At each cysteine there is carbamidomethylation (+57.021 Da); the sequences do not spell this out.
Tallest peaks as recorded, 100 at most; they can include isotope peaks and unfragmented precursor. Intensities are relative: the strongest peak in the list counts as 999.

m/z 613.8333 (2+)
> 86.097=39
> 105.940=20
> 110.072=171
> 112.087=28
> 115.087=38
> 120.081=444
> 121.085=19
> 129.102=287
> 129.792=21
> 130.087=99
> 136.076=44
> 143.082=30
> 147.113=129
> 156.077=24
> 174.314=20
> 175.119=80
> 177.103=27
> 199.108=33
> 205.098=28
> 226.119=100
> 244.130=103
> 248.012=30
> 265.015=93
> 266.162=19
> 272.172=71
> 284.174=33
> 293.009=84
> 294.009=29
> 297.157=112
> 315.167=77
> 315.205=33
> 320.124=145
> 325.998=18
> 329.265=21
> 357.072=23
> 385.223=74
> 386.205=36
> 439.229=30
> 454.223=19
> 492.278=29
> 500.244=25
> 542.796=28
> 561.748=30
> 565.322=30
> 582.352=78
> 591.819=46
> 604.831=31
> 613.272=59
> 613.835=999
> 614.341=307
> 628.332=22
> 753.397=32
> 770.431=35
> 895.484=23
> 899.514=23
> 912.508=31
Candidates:
  AATAAASTPGRPR - 99%
Mods: none
Chemical formula: C50H87N19O17
Calculated monoisotopic mass: 1225.6527 Da
Matched intensity: 51%
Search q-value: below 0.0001
Protein: RAD51 interacting motif domain-containing protein (TRIADDRAFT_61403, B3SAW4)
Observed mass: 1225.652 Da
Labelled peaks: 112.087 [imm. R-17], 115.087 [a2], 143.082 [b2], 175.119 [y1], 226.119 [b3-18], 244.130 [b3], 272.172 [y2], 297.157 [b4-18], 315.167 [b4], 386.205 [b5], 439.229 [b6-18], 492.278 [y10(2+)], 542.796 [y11(2+)], 565.322 [y5-17], 582.352 [y5], 604.831 [parent-18(2+)], 613.835 [parent(2+)], 614.341 [parent(2+)+i], 753.397 [y7-17], 770.431 [y7], 895.484 [y9-17], 912.508 [y9]

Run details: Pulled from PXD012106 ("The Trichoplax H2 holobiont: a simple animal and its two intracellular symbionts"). This one is from Trichoplax sp. H2. Sample conditions: material: whole animals. The digestion used trypsin. The measurements used Q Exactive as the mass spectrometer and HCD for fragmentation.